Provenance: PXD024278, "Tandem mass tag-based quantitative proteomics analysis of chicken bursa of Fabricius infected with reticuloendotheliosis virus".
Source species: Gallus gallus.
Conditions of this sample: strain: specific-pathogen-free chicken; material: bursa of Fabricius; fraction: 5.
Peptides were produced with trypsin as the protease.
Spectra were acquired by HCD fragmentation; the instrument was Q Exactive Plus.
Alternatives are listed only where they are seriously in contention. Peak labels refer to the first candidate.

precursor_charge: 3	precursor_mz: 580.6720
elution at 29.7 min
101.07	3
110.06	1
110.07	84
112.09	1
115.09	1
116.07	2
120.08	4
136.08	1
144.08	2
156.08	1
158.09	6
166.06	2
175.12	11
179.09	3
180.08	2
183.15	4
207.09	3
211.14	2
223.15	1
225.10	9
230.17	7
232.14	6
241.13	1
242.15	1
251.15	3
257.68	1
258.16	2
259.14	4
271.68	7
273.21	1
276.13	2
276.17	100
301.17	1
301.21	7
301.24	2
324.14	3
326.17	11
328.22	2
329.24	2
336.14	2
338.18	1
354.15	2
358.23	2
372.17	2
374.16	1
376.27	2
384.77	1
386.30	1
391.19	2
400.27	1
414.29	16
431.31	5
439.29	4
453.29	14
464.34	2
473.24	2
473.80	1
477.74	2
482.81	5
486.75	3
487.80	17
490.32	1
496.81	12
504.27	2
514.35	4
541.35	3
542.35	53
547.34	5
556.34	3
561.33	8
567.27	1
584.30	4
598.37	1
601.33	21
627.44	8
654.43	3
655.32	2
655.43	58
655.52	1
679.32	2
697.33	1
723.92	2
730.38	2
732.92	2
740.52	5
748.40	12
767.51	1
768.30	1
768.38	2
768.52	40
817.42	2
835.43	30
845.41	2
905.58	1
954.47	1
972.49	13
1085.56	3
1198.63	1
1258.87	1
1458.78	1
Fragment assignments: 175.12 [y1]; 276.17 [y2]; 391.19 [y3]; 504.27 [y4]; 601.33 [y5]; 748.40 [y6]; 835.43 [y7]; 972.49 [y8]; 486.75 [y8++]; 1085.56 [y9]; 301.21 [b1]; 414.29 [b2]; 542.35 [b3]; 655.43 [b4]; 768.52 [b5]; 905.58 [b6]; 453.29 [b6++]; 496.81 [b7++]; 732.92 [b11++]; 158.09 [y1-NH3]; 258.16 [y2-H2O]; 259.14 [y2-NH3]; 374.16 [y3-NH3]; 584.30 [y5-NH3]; 730.38 [y6-H2O]; 817.42 [y7-H2O]; 954.47 [y8-H2O]; 477.74 [y8-H2O++]; 487.80 [b7-H2O++]; 561.33 [b8-H2O++]; 723.92 [b11-H2O++]; 273.21 [a1]; 386.30 [a2]; 514.35 [a3]; 627.44 [a4]; 740.52 [a5]; 183.15 [int(PL-CO)]; 207.09 [int(HS-H2O)]; 211.14 [int(PL)]; 223.15 [int(LH-CO)]; 225.10 [int(HS)]; 242.15 [int(LQ)]; 251.15 [int(LH)]; 326.17 [int(PLD)]; 338.18 [int(LHS)]; 354.15 [int(HSF-H2O)]; 372.17 [int(HSF)]; 473.24 [int(FPLD)]; 101.07 [imm. Q]; 110.07 [imm. H]; 112.09 [imm. R-NH3]; 120.08 [imm. F]; 230.17 [cleaved tag]
Potential peptides:
1) (tmt)-ALQLLHSFPLDTR: 0.99
Mods: a TMT 6/10/11-plex tag on the N-terminus
Chemical formula: C77[13C]4H131N20[15N]O21
Calculated mass: 1738.9933 Da
Precursor mass error: +0.5 ppm
Share of listed intensity explained: 86%
Bond coverage: 12 of 12
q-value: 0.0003
Taxon: Gallus gallus